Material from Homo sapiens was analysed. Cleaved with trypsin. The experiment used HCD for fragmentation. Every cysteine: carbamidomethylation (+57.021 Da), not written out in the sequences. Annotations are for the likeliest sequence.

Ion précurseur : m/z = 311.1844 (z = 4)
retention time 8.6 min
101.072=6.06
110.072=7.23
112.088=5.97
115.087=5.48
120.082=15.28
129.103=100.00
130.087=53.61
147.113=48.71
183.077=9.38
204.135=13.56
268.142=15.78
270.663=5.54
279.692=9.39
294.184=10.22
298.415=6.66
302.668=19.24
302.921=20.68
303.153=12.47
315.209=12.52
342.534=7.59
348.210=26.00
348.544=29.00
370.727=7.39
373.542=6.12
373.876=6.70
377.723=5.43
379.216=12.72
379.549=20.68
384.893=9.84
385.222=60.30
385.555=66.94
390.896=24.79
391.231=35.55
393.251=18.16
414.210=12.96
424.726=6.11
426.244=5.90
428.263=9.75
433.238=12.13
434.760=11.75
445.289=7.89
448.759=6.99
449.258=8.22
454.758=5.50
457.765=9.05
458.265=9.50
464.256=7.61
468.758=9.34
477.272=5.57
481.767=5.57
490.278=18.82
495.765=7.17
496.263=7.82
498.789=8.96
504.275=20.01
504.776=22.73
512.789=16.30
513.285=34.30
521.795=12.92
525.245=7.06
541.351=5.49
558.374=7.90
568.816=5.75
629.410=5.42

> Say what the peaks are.
101.072 (immonium Q), 112.088 (immonium R-NH3), 129.103 (y1-H2O), 130.087 (y1-NH3), 147.113 (y1), 183.077 (b2-NH3), 279.692 (y5++), 315.209 (y6++), 348.210 (y9+++), 348.544 (y9+++ isotope), 370.727 (y7-NH3++), 390.896 (y10+++), 391.231 (y10+++ isotope), 414.210 (internal QRE), 428.263 (y4-NH3), 434.760 (y8-H2O++), 445.289 (y4), 468.758 (b8-NH3++), 477.272 (b8++), 504.275 (b9-NH3++), 504.776 (b9-NH3++ isotope), 512.789 (b9++), 541.351 (y5-NH3), 558.374 (y5), 629.410 (y6)

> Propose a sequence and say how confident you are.
1) AQREQAIRAAK	0.99

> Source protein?
Large ribosomal subunit protein eL24 (RPL24, P83731), residues 103 to 113.

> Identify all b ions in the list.
b8 and b9.